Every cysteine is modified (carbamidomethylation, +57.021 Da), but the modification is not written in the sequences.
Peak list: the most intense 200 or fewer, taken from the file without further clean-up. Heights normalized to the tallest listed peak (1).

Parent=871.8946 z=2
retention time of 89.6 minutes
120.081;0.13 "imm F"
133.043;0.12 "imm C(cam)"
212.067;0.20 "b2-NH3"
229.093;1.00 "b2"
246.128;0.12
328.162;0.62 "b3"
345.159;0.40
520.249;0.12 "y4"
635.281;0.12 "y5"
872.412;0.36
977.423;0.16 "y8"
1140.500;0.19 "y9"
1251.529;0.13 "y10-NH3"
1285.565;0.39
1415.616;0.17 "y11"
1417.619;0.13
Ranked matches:
  NNVFQYNEVDCNVK	0.90
Error: +1.0 ppm
Intensity explained: 68%
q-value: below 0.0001
Source protein: RNA polymerase II-associated factor 1 homolog (pafo-1, P90783)
Location: 308-321
Protein's organism: Caenorhabditis elegans
Order taken from the database: F4-Q5, N7-V9, C11-K14

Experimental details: The sample material stems from Caenorhabditis elegans. Sample details: material: whole animals, neuronal proteins labelled by TurboID; genotype: pan-neuronal pkc-1(A160E) gain of function; pan-neuronal TurboID; time: young adult; extract: streptavidin-enriched proteins, total peptides. Protease used: trypsin. Mass spectrometer: Q Exactive HF. Fragmentation method: HCD.